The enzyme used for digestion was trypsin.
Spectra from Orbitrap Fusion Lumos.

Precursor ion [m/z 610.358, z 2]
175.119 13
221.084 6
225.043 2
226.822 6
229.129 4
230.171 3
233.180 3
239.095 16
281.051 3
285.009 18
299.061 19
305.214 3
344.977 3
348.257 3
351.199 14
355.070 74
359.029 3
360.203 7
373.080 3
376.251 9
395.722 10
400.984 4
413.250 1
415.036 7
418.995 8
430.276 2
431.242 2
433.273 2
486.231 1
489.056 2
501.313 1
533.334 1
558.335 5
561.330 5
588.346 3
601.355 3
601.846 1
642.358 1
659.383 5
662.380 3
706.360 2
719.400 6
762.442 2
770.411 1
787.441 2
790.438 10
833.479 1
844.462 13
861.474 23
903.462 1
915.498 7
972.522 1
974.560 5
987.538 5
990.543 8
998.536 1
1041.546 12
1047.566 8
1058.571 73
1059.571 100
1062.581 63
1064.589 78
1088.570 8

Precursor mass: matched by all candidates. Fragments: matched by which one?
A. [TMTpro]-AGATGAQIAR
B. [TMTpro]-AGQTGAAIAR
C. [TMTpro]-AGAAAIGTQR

B, i.e. [TMTpro]-AGQTGAAIAR. Matching the b and y ions to the spectrum gives 9 for A, 15 for B and 5 for C.

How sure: 0.99
Explained peaks: 861.474 -> b7; 175.119 -> y1; 844.462 -> y9; 790.438 -> b6; 376.251 -> b1; 719.400 -> b5; 561.330 -> b3; 974.560 -> b8; 558.335 -> y6; 659.383 -> y7; 229.129 -> y2-NH3; 305.214 -> intact tag; 601.355 -> parent-H2O 2+; 348.257 -> a1; 662.380 -> b4; 430.276 -> y4; 787.441 -> y8; 433.273 -> b2; 762.442 -> a6; 833.479 -> a7; 601.846 -> parent-NH3 2+; 501.313 -> y5; 770.411 -> y8-NH3; 413.250 -> y4-NH3; 642.358 -> y7-NH3; 533.334 -> a3